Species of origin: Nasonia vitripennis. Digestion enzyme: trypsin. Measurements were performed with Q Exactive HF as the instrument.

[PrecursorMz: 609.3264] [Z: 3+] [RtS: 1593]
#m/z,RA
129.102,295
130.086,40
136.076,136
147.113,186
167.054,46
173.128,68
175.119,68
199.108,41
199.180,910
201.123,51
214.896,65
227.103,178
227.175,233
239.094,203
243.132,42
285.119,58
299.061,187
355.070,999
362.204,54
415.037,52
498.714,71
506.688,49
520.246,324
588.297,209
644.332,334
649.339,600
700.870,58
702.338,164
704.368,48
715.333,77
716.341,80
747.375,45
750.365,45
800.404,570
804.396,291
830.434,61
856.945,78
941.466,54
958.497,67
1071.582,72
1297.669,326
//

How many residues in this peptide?
The peptide has 16 residues.

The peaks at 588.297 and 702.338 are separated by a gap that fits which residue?
Spacing 114.041 -> asparagine (N), residue mass 114.043.

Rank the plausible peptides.
#1 LISSQPEIQKNPETNK - 0.99

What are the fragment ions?
129.102 = y(1)-H2O, 130.086 = y(1)-NH3, 147.113 = y(1), 173.128 = internal-IS-CO, 199.108 = internal-PE-CO, 199.180 = a(2), 201.123 = internal-IS, 227.103 = internal-PE, 227.175 = b(2), 243.132 = internal-EI, 362.204 = y(3), 588.297 = y(5), 649.339 = y(11)^2+, 702.338 = y(6), 704.368 = y(12)-H2O^2+, 800.404 = y(14)^2+, 830.434 = y(7), 856.945 = y(15)^2+, 941.466 = y(8)-NH3, 958.497 = y(8), 1071.582 = y(9), 1297.669 = y(11)

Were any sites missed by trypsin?
1 in total, after K10.

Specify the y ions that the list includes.
y1, y3, y5, y6, y7, y8, y9, y11, y14 and y15.

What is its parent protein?
FGFR1 oncogene partner (FOP) N-terminal dimerisation domain-containing protein (A0A7M6UEZ0), residues 269 to 284.

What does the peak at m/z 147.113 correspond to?
It is y(1) at m/z 147.113: the last residue (K), charge 1+.